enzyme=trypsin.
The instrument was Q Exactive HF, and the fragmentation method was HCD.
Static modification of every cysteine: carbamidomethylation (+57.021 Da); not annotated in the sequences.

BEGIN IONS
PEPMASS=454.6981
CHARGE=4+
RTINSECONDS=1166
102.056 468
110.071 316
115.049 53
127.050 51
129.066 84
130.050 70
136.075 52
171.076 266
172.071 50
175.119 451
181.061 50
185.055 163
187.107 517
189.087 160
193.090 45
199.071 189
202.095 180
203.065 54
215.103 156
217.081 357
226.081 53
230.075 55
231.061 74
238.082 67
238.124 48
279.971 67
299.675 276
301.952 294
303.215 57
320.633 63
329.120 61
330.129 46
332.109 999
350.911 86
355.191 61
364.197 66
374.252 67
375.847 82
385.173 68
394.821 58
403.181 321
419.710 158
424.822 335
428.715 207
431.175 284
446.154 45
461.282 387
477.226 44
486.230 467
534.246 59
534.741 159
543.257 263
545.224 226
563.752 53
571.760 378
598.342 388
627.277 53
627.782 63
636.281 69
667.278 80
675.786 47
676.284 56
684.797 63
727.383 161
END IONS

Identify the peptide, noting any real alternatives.
  TDDVNEGNDEEHSAKR	near certain, 99%

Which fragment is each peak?
102.06: imm E; 110.07: imm H; 172.07: int GN; 175.12: y1; 187.11: int DV-28; 189.09: a2; 199.07: b2-18; 203.07: int DD-28; 215.10: int DV; 217.08: b2; 230.08: int ND; 231.06: int DD; 299.68: y5^2; 303.22: y2; 330.13: int DDV; 332.11: b3; 355.19: y6-18^2; 364.20: y6^2; 374.25: y3; 403.18: a4; 419.71: y7-18^2; 428.72: y7^2; 431.18: b4; 461.28: y4; 477.23: y8-18^2; 486.23: y8^2; 534.25: y9-18^2; 534.74: y9-17^2; 543.26: y9^2; 545.22: b5; 571.76: y10^2; 598.34: y5; 627.28: y11-18^2; 627.78: y11-17^2; 636.28: y11^2; 684.80: y12-17^2; 727.38: y6

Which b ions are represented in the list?
b2, b3, b4 and b5.